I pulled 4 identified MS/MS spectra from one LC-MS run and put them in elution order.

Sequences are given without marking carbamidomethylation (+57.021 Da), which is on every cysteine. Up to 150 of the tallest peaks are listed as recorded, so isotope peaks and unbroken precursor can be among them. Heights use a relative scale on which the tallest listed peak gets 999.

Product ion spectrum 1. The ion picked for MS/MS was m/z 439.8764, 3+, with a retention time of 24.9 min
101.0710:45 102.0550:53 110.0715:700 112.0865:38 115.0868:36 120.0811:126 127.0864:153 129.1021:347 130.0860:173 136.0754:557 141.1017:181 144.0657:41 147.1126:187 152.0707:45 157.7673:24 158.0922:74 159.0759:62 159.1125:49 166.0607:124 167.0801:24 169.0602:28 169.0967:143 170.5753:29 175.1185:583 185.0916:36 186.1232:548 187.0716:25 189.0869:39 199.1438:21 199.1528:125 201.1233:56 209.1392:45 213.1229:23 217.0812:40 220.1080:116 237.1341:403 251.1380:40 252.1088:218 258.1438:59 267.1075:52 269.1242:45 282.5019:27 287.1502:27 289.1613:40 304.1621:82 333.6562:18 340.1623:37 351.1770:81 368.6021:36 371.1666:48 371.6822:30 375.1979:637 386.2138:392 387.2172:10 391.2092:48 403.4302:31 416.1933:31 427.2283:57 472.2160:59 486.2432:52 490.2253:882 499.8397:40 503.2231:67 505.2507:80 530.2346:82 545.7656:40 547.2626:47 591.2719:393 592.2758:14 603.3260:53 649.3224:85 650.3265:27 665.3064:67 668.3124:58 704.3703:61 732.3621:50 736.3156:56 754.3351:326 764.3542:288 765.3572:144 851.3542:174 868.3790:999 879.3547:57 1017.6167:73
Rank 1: NVVHNYTDAER, very strong
Elemental formula: C55H84N18O20
Neutral mass: 1316.607 Da
Labelled peaks: 102.0550 -> immonium E | 110.0715 -> immonium H | 112.0865 -> immonium R-NH3 | 136.0754 -> immonium Y | 158.0922 -> y(1)-NH3 | 159.0759 -> internal DA-CO | 175.1185 -> y(1) | 186.1232 -> a(2) | 187.0716 -> internal DA | 189.0869 -> internal TD-CO | 199.1438 -> internal VV | 209.1392 -> internal VH-CO | 217.0812 -> internal TD | 237.1341 -> internal VH | 252.1088 -> internal HN | 304.1621 -> y(2) | 351.1770 -> internal VHN | 375.1979 -> y(3) | 472.2160 -> b(8)++ | 490.2253 -> y(4) | 503.2231 -> y(8)++ | 547.2626 -> b(5)-NH3 | 591.2719 -> y(5) | 592.2758 -> y(5) iso1 | 754.3351 -> y(6) | 851.3542 -> y(7)-NH3 | 868.3790 -> y(7)

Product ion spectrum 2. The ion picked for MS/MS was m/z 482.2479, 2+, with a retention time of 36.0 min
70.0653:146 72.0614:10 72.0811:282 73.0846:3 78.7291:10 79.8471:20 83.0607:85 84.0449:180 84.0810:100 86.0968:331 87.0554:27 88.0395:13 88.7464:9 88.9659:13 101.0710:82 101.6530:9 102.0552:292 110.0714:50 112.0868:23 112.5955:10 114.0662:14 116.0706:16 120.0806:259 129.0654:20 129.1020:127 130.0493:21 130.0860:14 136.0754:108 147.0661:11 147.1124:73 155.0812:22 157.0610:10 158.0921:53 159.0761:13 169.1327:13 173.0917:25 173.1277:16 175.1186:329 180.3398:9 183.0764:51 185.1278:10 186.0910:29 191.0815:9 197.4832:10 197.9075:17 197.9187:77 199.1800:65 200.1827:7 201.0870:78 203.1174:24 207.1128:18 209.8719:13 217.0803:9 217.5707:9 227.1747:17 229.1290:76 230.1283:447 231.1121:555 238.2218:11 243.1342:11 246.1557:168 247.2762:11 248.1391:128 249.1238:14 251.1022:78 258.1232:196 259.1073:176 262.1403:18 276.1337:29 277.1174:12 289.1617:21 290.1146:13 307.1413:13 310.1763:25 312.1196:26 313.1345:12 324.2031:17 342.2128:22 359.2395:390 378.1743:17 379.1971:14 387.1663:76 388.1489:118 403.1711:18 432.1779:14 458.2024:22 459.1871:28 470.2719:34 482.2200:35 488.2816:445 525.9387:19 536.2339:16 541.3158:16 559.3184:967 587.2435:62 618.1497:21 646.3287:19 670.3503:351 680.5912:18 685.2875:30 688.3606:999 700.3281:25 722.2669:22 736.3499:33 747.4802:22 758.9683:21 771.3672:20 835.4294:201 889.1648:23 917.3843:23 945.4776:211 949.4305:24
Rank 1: QFEAELAR, very strong
Elemental formula: C42H66N12O14
Neutral mass: 962.481 Da
Labelled peaks: 84.0449 -> immonium E-H2O | 86.0968 -> immonium L/I | 101.0710 -> a(1) | 102.0552 -> immonium E | 112.0868 -> immonium R-NH3 | 120.0806 -> immonium F | 158.0921 -> y(1)-NH3 | 173.0917 -> internal EA-CO | 175.1186 -> y(1) | 183.0764 -> internal EA-H2O | 185.1278 -> internal LA | 201.0870 -> internal EA | 229.1290 -> y(2)-NH3 | 243.1342 -> internal EL | 246.1557 -> y(2) | 248.1391 -> a(2) | 249.1238 -> internal FE-CO | 258.1232 -> b(2)-H2O | 259.1073 -> b(2)-NH3 | 276.1337 -> b(2) | 277.1174 -> internal FE | 342.2128 -> y(3)-NH3 | 359.2395 -> y(3) | 387.1663 -> b(3)-H2O | 388.1489 -> b(3)-NH3 | 458.2024 -> b(4)-H2O | 459.1871 -> b(4)-NH3 | 470.2719 -> y(4)-H2O | 488.2816 -> y(4) | 559.3184 -> y(5) | 587.2435 -> b(5)-H2O | 670.3503 -> y(6)-H2O | 688.3606 -> y(6) | 700.3281 -> b(6)-H2O | 771.3672 -> b(7)-H2O | 835.4294 -> y(7)

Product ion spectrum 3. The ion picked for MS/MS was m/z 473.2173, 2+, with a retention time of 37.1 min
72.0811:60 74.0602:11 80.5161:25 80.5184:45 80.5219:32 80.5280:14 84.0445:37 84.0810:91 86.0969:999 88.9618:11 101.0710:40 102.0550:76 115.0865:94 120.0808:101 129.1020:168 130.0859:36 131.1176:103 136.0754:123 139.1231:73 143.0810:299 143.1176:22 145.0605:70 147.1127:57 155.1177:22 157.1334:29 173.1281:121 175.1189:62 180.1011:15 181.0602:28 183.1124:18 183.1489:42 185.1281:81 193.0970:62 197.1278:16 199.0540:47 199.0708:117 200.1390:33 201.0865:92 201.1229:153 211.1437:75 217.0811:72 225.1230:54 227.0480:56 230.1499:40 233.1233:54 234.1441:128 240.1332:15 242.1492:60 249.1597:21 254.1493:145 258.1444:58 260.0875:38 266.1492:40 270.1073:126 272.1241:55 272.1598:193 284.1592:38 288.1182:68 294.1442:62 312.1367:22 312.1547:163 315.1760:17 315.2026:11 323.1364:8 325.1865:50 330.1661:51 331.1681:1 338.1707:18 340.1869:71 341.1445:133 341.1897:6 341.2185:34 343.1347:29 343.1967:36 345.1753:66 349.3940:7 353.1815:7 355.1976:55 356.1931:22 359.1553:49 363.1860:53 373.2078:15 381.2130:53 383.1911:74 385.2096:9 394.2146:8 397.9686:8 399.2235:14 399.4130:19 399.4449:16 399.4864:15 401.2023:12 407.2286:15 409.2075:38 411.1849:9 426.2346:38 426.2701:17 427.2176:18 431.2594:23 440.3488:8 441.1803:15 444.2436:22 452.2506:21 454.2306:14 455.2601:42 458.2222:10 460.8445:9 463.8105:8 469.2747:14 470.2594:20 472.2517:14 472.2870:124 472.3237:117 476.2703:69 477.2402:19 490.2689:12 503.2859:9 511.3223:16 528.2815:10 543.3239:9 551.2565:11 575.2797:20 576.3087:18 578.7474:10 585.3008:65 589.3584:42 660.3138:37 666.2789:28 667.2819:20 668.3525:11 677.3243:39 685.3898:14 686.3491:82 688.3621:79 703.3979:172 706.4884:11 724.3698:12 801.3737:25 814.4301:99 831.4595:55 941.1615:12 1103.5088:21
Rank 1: SGDTGFFSK, strong
Elemental formula: C42H60N10O15
Neutral mass: 944.420 Da
Labelled peaks: 74.0602 -> immonium T | 84.0810 -> immonium K-NH3 | 120.0808 -> immonium F | 129.1020 -> y(1)-H2O | 130.0859 -> y(1)-NH3 | 145.0605 -> b(2) | 147.1127 -> y(1) | 234.1441 -> y(2) | 260.0875 -> b(3) | 381.2130 -> y(3) | 528.2815 -> y(4) | 585.3008 -> y(5) | 686.3491 -> y(6) | 801.3737 -> y(7)
Looks chimeric with: IQNLLESK/2 at m/z 472.77, with 242.1492 -> b(2) | 356.1931 -> b(3) | 363.1860 -> y(3) | 469.2747 -> b(4) | 476.2703 -> y(4) | 589.3584 -> y(5) | 703.3979 -> y(6) | 831.4595 -> y(7)

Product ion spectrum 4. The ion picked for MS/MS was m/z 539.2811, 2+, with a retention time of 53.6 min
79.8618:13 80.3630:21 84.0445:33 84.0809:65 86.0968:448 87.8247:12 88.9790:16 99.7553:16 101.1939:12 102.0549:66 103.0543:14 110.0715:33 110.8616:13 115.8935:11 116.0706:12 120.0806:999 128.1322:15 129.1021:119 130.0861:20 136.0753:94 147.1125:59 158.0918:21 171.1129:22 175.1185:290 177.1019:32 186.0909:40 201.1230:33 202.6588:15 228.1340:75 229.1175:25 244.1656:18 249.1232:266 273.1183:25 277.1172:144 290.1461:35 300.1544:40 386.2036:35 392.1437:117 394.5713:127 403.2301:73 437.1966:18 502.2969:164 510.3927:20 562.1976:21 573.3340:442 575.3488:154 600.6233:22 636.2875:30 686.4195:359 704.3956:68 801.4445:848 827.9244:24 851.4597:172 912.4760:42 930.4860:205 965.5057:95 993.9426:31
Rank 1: FEDLAVLDR, very strong
Elemental formula: C48H76N12O16
Neutral mass: 1076.548 Da
Labelled peaks: 84.0445 -> immonium E-H2O | 86.0968 -> immonium L/I | 102.0549 -> immonium E | 120.0806 -> immonium F | 158.0918 -> y(1)-NH3 | 171.1129 -> internal AV | 175.1185 -> y(1) | 201.1230 -> internal DL-CO | 229.1175 -> internal DL | 249.1232 -> a(2) | 273.1183 -> y(2)-NH3 | 277.1172 -> b(2) | 290.1461 -> y(2) | 300.1544 -> internal DLA | 386.2036 -> y(3)-NH3 | 392.1437 -> b(3) | 403.2301 -> y(3) | 502.2969 -> y(4) | 573.3340 -> y(5) | 686.4195 -> y(6) | 801.4445 -> y(7) | 912.4760 -> y(8)-H2O | 930.4860 -> y(8)

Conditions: organism=Schistosoma mansoni. Conditions of this sample: material: esophageal fragment of adult worm; time: adult, 45 days after mouse infection. The peptides result from digestion with trypsin. Instrument for these spectra: Q Exactive HF.